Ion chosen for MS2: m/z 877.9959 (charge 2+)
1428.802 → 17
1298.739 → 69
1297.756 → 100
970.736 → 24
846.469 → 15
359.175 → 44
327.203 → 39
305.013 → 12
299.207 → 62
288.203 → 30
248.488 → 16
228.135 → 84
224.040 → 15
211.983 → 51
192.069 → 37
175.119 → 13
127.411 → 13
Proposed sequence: VGAVMPSGLVIKDAELR (fairly high)
Modified residues: none; Elemental formula: C77H135N21O23S; Theoretical neutral mass: 1753.9760 Da; Error: +0.7 ppm; Explained intensity: 61%; Cleavages seen: 5 of 16; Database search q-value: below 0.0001; Species: Bacillus subtilis; Measured neutral mass: 1753.977 Da
Ion assignments:
- 175.119: y1 +R
- 288.203: y2 +L
- 1297.756: y12
- 1428.802: y13 +M
- 228.135: b3 +VGA
- 327.203: b4 +V
- 299.207: a4
- 359.175: internal GAVM

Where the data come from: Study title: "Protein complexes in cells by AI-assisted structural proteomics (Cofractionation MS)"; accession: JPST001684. The sample comes from Bacillus subtilis subsp. subtilis str. 168. Conditions of this sample: strain: 168. The proteins underwent trypsin digestion. Spectra from Q Exactive.